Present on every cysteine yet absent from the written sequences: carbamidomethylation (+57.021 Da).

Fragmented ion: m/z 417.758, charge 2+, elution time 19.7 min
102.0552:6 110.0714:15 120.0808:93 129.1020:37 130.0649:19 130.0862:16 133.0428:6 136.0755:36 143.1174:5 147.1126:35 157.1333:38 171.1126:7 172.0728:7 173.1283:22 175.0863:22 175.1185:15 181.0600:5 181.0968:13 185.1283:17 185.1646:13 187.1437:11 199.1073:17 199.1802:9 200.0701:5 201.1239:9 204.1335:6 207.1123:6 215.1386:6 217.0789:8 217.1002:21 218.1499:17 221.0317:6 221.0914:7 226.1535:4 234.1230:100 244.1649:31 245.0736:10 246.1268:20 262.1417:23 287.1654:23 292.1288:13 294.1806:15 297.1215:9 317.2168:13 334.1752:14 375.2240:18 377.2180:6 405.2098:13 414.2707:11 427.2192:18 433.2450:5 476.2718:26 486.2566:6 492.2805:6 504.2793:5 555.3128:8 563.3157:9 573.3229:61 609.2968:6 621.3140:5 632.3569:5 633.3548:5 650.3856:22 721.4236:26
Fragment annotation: 157.1333: a2, 129.1020: y1-18, 136.0755: imm(Y), 147.1126: y1, 721.4236: y7, 650.3856: y6, 185.1283: b2, 218.1499: y2, 130.0862: y1-17, 334.1752: int. GYL, 292.1288: int. AGY, 317.2168: y3, 405.2098: b4, 201.1239: y2-17, 377.2180: a4, 633.3548: y6-17, 433.2450: int. GYLV
Candidates:
* IAGYLVAK	99%
PTMs: none
Molecular formula: C40H67N9O10
Theoretical neutral mass: 833.5011 Da
Backbone bonds with an ion: 6 of 7
Termini: one end was not made by the enzyme
Order taken from the database: G3-Y4

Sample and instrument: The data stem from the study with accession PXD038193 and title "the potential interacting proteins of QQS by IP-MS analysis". Source organism: Arabidopsis thaliana. The peptides come from proteins digested with trypsin. MS instrument: LTQ | fragmentation: HCD.